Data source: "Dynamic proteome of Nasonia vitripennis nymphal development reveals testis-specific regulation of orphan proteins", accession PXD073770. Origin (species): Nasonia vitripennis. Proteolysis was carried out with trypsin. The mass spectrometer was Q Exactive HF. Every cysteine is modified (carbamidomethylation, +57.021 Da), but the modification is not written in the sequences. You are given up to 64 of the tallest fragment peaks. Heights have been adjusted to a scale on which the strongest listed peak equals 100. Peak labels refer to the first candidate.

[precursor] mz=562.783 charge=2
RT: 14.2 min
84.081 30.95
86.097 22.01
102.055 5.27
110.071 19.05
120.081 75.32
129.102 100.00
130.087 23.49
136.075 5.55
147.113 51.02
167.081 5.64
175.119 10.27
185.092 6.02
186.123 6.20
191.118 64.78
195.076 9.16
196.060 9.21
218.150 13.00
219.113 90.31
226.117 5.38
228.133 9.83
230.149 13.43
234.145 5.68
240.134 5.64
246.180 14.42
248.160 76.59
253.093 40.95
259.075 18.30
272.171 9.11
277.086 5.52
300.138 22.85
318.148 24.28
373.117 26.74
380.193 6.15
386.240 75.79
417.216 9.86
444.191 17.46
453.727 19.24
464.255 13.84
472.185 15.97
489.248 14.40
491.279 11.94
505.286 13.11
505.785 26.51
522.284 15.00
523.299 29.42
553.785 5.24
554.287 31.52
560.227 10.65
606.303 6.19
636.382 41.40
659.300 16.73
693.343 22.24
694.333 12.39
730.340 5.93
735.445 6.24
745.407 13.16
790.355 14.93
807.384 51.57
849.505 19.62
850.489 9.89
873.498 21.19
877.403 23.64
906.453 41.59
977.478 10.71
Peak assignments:
147.11,y1 +K
248.16,y2 +T
491.28,y4 +KD
606.30,y5 +D
693.34,y6 +S
807.38,y7 +N
906.45,y8 +V
453.73,y8++
489.25,y9++ +A
219.11,b2 +FA
877.40,b8
129.10,y1-H2O
130.09,y1-NH3
230.15,y2-H2O
790.36,y7-NH3
191.12,a2
84.08,imm(K-NH3)
120.08,imm(F)
Rank 1: FAVNSDKDTK, very strong
PTMs: none; Chemical formula: C48H77N13O18; Monoisotopic mass: 1123.5510 Da; Explained intensity: 50%; Bond coverage: 8 of 9; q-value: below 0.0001; Measured neutral mass: 1123.551 Da
Probably co-isolated: EM(ox)NVIHPAAK [z=2] - y2 218.15, b2 277.09, y4 386.24, y5 523.30, y6 636.38, y7 735.45